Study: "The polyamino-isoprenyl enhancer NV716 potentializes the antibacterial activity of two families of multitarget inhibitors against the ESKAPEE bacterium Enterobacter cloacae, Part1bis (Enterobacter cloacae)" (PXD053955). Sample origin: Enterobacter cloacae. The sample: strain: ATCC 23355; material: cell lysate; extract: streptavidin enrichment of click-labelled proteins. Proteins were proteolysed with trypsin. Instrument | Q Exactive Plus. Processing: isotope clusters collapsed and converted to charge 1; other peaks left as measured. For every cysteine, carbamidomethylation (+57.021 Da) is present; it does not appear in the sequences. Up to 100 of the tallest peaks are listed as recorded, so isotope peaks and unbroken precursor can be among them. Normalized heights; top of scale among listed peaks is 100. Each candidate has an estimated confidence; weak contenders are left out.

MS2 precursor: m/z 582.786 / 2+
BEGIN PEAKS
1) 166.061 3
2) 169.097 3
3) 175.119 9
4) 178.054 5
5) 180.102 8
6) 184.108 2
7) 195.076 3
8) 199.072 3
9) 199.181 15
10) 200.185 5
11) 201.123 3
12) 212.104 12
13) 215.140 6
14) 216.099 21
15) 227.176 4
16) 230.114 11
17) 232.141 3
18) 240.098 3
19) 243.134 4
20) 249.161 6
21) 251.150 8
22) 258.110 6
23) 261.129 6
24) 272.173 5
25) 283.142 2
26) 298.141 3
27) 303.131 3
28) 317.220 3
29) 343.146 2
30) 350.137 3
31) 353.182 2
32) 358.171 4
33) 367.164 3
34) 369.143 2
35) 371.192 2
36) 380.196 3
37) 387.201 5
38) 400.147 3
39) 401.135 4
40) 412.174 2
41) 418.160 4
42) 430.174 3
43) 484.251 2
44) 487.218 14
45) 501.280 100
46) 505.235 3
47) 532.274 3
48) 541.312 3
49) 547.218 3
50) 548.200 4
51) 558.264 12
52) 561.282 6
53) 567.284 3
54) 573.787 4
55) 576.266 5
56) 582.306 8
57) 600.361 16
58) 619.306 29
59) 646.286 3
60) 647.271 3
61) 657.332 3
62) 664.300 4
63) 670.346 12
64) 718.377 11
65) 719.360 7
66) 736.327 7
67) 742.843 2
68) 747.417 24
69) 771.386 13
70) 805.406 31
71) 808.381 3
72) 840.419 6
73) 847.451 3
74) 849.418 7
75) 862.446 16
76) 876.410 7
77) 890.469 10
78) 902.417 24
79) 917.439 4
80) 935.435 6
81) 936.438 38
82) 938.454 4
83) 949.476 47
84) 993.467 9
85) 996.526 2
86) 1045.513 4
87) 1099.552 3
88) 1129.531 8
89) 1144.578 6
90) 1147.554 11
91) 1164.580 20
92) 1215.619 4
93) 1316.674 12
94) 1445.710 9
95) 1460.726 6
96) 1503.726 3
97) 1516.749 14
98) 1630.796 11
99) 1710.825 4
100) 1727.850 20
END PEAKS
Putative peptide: TNSDFVPATGR (high, 99%)
Modifications: none
Monoisotopic mass: 1163.5571 Da
Share of listed intensity explained: 34%
Cleavages seen: 6 of 10
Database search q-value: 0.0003
Organism: Enterobacter cloacae
Measured neutral mass: 1163.557 Da
Order not shown by the fragments: T1-N2, F5-V6, P7-T9
Interpreted peaks:
175.119 y1+
232.141 y2+
501.280 y5+
747.417 y7+
862.446 y8+
949.476 y9+
216.099 b2+
303.131 b3+
418.160 b4+
664.300 b6+
387.201 y4-NH3+
484.251 y5-NH3+
1045.513 y10-H2O+
199.072 b2-NH3+
400.147 b4-H2O+
401.135 b4-NH3+
547.218 b5-H2O+
548.200 b5-NH3+
646.286 b6-H2O+
647.271 b6-NH3+
573.787 precursor-H2O++
212.104 internal ATG-H2O
230.114 internal ATG
350.137 internal SDF